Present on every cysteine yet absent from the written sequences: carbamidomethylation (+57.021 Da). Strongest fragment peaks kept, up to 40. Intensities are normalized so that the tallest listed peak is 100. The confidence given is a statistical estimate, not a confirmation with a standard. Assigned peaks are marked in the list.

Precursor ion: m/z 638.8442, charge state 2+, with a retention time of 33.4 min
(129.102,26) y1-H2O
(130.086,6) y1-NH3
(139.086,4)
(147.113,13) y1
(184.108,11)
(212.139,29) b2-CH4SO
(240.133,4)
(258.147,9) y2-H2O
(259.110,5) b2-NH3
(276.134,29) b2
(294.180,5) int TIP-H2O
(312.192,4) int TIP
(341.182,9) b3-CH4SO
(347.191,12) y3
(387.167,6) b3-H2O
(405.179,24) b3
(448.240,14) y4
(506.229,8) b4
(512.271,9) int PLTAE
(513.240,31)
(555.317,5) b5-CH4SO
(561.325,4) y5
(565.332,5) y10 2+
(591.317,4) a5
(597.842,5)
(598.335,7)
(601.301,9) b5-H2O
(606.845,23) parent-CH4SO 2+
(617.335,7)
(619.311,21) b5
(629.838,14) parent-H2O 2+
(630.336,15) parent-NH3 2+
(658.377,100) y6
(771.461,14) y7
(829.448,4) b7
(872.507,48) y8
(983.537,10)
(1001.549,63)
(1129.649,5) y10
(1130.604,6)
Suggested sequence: M[Oxidation]KETIPLTAEK
Certainty: very high
PTMs: oxidation on M1; Formula: C55H97N13O19S; Calculated mass: 1275.6744 Da; Precursor mass error: -0.5 ppm; Share of listed intensity explained: 76%; Source protein: G1/S-specific cyclin-D1 (CCND1, P24385); Position in protein: 113-123; Taxon: Homo sapiens; Order not fixed by the main ion series: A9-E10

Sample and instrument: The sample was sourced from Homo sapiens. Digest: trypsin. Fragmentation by HCD.